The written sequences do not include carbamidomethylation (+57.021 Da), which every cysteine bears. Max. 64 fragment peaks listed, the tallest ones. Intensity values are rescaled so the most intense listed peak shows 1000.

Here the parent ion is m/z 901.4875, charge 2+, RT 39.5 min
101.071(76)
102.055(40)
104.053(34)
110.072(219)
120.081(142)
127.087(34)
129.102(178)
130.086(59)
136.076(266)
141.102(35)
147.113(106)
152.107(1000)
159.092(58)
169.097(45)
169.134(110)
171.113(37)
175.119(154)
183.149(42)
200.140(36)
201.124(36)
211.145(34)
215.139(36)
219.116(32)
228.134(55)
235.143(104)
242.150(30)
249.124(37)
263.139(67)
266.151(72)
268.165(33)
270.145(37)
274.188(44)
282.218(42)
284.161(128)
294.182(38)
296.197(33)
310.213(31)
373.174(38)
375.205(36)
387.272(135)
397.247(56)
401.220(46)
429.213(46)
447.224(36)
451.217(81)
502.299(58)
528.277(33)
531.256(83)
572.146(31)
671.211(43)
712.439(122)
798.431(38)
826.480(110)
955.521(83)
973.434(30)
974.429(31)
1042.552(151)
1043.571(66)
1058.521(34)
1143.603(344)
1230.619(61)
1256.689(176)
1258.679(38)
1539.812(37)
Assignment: VYSK[Crotonyl]LTSENPIDLVR
Chance of being right: 99%
Modified residues: crotonylation on K4 | Chemical formula: C81H132N20O26 | Backbone bonds with an ion: 11 of 14 | Source protein: Fructose-bisphosphate aldolase class 1 (fbaB, P0A991)
Peak identities: 1143.603: y10; 136.076: Imm-Y; 1256.689: y11; 175.119: y1; 1042.552: y9; 387.272: y3; 712.439: y6; 826.480: y7; 235.143: a2; 955.521: y8; 263.139: b2; 502.299: y4; 397.247: internal SK[Crotonyl]L; 429.213: internal YSK[Crotonyl]-H2O; 274.188: y2; 102.055: Imm-E; 447.224: internal YSK[Crotonyl]; 528.277: b4-H2O

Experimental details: The sample is from Escherichia coli. The study asks whether lysine crotonylation occurs in Escherichia coli and how the crotonyltransferase YjgM affects polymyxin resistance through crotonylation of PmrA. Crotonylated peptides were enriched from whole-cell protein digests and analysed by LC-MS/MS. Only one wild-type run is deposited here. Sample conditions: material: whole-cell protein; genotype: wild type; extract: crotonyl-lysine peptide enrichment. The sample was digested using trypsin. Recorded with HCD fragmentation (instrument: Q Exactive).